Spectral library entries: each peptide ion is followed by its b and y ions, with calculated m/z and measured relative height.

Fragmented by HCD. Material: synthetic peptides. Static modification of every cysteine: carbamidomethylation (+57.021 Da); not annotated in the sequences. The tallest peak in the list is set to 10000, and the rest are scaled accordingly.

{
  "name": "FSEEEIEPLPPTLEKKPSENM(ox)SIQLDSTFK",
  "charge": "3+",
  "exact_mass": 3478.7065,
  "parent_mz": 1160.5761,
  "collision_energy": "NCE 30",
  "mzs": [147.113, 235.108, 294.181, 364.150, 395.229, 482.261, 493.193, 597.288, 622.235, 710.372, 735.320, 806.880, 838.430, 864.362, 1038.547, 1074.499, 1203.615, 1308.683, 1612.752],
  "intensities": [1801, 3281, 3735, 3386, 1488, 9248, 4990, 4912, 10000, 2109, 2944, 1249, 2876, 2922, 2661, 1017, 7339, 2162, 4084],
  "ion": ["y1", "b2", "y2", "b3", "y3", "y4", "b4", "y5", "b5", "y6", "b6", "y14++", "y7", "b7", "y9", "b9", "y21++", "y23++", "y14"]
}

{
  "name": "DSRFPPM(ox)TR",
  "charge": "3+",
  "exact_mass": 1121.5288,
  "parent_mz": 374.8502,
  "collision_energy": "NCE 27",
  "mzs": [175.119, 203.066, 212.105, 253.622, 260.631, 276.167, 302.148, 309.157, 350.674, 359.167, 423.202, 460.742, 504.258, 506.236, 520.255, 603.289, 617.308],
  "intensities": [8799, 195, 189, 440, 193, 1575, 1726, 1279, 541, 3931, 2098, 532, 685, 10000, 6543, 353, 301],
  "ion": ["y1", "b2", "y3++", "b4++", "y4++", "y2", "b5++", "y5++", "b6++", "b3", "y3", "y7++", "y8++", "b4", "y4", "b5", "y5"]
}

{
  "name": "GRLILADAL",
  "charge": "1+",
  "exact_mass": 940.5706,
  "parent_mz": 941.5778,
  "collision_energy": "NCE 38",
  "mzs": [203.139, 214.130, 318.166, 327.214, 440.298, 553.382, 624.419, 739.446, 810.483],
  "intensities": [241, 3252, 203, 1179, 1056, 991, 1135, 10000, 326],
  "ion": ["y2", "b2", "y3", "b3", "b4", "b5", "b6", "b7", "b8"]
}

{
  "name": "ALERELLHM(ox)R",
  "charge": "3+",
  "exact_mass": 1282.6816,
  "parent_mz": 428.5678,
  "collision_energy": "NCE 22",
  "mzs": [175.119, 185.128, 230.110, 235.640, 286.652, 300.161, 314.171, 322.154, 343.194, 356.703, 413.245, 459.213, 470.272, 481.775, 485.766, 550.287, 555.292, 572.297, 599.315, 606.830, 712.399, 825.483],
  "intensities": [430, 1586, 3652, 60, 1271, 378, 94, 1472, 2178, 1085, 591, 6289, 191, 1425, 1217, 10000, 312, 1481, 1691, 3066, 3484, 1777],
  "ion": ["y1", "b2", "y3++", "b4++", "y4++", "b5++", "b3", "y2", "y5++", "b6++", "b7++", "y3", "b4", "b8++", "y7++", "y8++", "b9++", "y4", "b5", "y9++", "b6", "b7"]
}

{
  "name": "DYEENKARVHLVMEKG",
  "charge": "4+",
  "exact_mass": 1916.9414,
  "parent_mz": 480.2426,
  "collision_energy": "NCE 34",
  "mzs": [204.134, 279.098, 282.147, 333.177, 407.218, 408.140, 423.248, 461.263, 464.217, 504.277, 534.803, 547.291, 563.286, 570.321, 601.645, 621.797, 634.369, 676.370, 678.339, 691.390, 727.873, 755.912],
  "intensities": [10000, 3018, 432, 2444, 657, 498, 1120, 3108, 7051, 2390, 619, 9995, 4233, 2437, 1703, 4778, 1327, 1364, 2281, 2207, 952, 753],
  "ion": ["y2", "b2", "y5++", "y3", "y7++", "b3", "y11+++", "y12+++", "y4", "y13+++", "y9++", "y14+++", "y5", "y10++", "y15+++", "b10++", "y11++", "y6", "b11++", "y12++", "b12++", "y13++"]
}

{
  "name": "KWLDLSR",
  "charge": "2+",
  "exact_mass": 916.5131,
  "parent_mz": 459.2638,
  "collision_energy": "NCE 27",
  "mzs": [175.119, 262.151, 315.182, 375.235, 395.216, 428.266, 490.262, 543.293, 603.346, 656.377, 743.409, 789.425],
  "intensities": [452, 215, 628, 2268, 191, 330, 2399, 487, 8716, 79, 73, 10000],
  "ion": ["y1", "y2", "b2", "y3", "y6++", "b3", "y4", "b4", "y5", "b5", "b6", "y6"]
}

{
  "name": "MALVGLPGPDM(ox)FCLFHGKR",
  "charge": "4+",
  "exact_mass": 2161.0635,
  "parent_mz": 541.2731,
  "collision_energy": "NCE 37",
  "mzs": [175.119, 203.085, 249.151, 303.214, 316.169, 360.235, 379.227, 459.242, 472.259, 475.225, 497.294, 526.583, 532.777, 606.294, 644.363, 663.808, 712.334, 740.845, 757.447, 789.371, 917.477, 1064.546, 1211.581],
  "intensities": [8281, 5947, 2524, 2556, 3735, 10000, 1733, 2891, 3965, 3706, 9570, 6216, 2316, 4622, 9038, 3503, 3616, 4612, 4338, 5327, 7427, 4922, 1010],
  "ion": ["y1", "b2", "y4++", "y2", "b3", "y3", "y6++", "y7++", "b5", "y11+++", "y4", "y13+++", "y8++", "y9++", "y5", "y10++", "y11++", "y12++", "y6", "y13++", "y7", "y8", "y9"]
}

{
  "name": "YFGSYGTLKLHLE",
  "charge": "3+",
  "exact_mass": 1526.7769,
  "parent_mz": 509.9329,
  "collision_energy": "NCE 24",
  "mzs": [148.060, 261.145, 311.139, 368.160, 376.737, 398.203, 427.261, 455.193, 455.771, 509.256, 511.287, 537.303, 580.819, 609.330, 634.327, 639.382, 682.864, 752.466, 853.514, 910.536, 1073.599],
  "intensities": [319, 497, 947, 60, 30, 179, 44, 36, 183, 385, 138, 536, 476, 10000, 197, 189, 3674, 163, 131, 312, 69],
  "ion": ["y1", "y2", "b2", "b3", "y6++", "y3", "y7++", "b4", "y8++", "b9++", "y4", "y9++", "y10++", "y11++", "b11++", "y5", "y12++", "y6", "y7", "y8", "y9"]
}

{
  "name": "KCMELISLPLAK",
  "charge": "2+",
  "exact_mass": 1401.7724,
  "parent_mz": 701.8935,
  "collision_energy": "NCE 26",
  "mzs": [147.113, 218.150, 289.133, 331.234, 420.173, 428.287, 536.780, 541.371, 549.216, 628.403, 628.841, 637.846, 662.300, 741.487, 775.384, 854.571, 862.416, 975.500, 983.614, 1072.553, 1114.654, 1185.637, 1256.674, 1274.685],
  "intensities": [2217, 3296, 2883, 321, 967, 10000, 975, 1525, 1174, 6235, 563, 1870, 2280, 4595, 3569, 3472, 1306, 6138, 3303, 275, 7153, 1627, 1676, 7373],
  "ion": ["y1", "y2", "b2", "y3", "b3", "y4", "b9++", "y5", "b4", "y6", "b11++", "y11++", "b5", "y7", "b6", "y8", "b7", "b8", "y9", "b9", "y10", "b10", "b11", "y11"]
}

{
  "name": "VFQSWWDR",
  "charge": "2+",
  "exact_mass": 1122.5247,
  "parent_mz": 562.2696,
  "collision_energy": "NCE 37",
  "mzs": [175.119, 247.144, 290.146, 331.656, 375.203, 462.235, 476.225, 512.735, 662.305, 749.337, 877.395, 1024.464],
  "intensities": [7344, 1948, 1957, 107, 352, 62, 3904, 36, 3293, 10000, 7217, 2371],
  "ion": ["y1", "b2", "y2", "y4++", "b3", "b4", "y3", "y7++", "y4", "y5", "y6", "y7"]
}